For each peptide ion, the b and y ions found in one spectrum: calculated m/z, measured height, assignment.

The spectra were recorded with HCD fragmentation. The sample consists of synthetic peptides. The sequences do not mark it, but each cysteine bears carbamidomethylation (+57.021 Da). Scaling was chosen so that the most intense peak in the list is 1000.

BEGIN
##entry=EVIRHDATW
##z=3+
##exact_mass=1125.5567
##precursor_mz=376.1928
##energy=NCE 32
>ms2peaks
205.0972; 1000 = y1+ / 229.1183; 349 = b2+ / 375.6983; 554 = b6++ /
411.2169; 249 = b7++ / 498.3035; 297 = b4+ / 635.3624; 353 = b5+ /
750.3893; 735 = b6+
END

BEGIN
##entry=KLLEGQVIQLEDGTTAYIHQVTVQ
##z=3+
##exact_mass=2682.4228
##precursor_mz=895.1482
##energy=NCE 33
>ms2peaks
147.0764; 1000 = y1+ / 242.1863; 30 = b2+ / 246.1448; 276 = y2+ /
347.1925; 64 = y3+ / 355.2704; 42 = b3+ / 384.7343; 17 = b7++ /
441.2764; 33 = b8++ / 484.3130; 52 = b4+ / 505.3057; 40 = b9++ /
561.8477; 25 = b10++ / 669.3930; 93 = b6+ / 711.3784; 71 = y6+ /
712.3932; 57 = b13++ / 768.4614; 240 = b7+ / 813.4409; 44 = b15++ /
881.5455; 199 = b8+ / 987.5258; 63 = y8+ / 1009.6041; 156 = b9+ /
1055.5626; 37 = b19++ / 1058.5629; 33 = y9+ / 1119.5919; 89 = b20++ /
1122.6881; 59 = b10+ / 1159.6106; 29 = y10+ / 1169.1261; 59 = b21++ /
1219.6499; 25 = b22++ / 1251.7307; 31 = b11+ / 1260.6583; 28 = y11+ /
1366.7577; 29 = b12+
END

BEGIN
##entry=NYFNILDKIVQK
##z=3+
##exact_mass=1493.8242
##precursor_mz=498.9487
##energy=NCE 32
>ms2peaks
147.1128; 706 = y1+ / 275.1714; 355 = y2+ / 278.1135; 227 = b2+ /
308.2130; 105 = y5++ / 365.7265; 190 = y6++ / 374.2398; 629 = y3+ /
422.2686; 461 = y7++ / 425.1819; 198 = b3+ / 478.8106; 440 = y8++ /
487.3239; 391 = y4+ / 535.8320; 950 = y9++ / 609.3663; 1000 = y10++ /
615.4188; 196 = y5+ / 690.8979; 232 = y11++ / 730.4457; 897 = y6+ /
843.5298; 783 = y7+ / 956.6139; 195 = y8+ / 1070.6569; 86 = y9+
END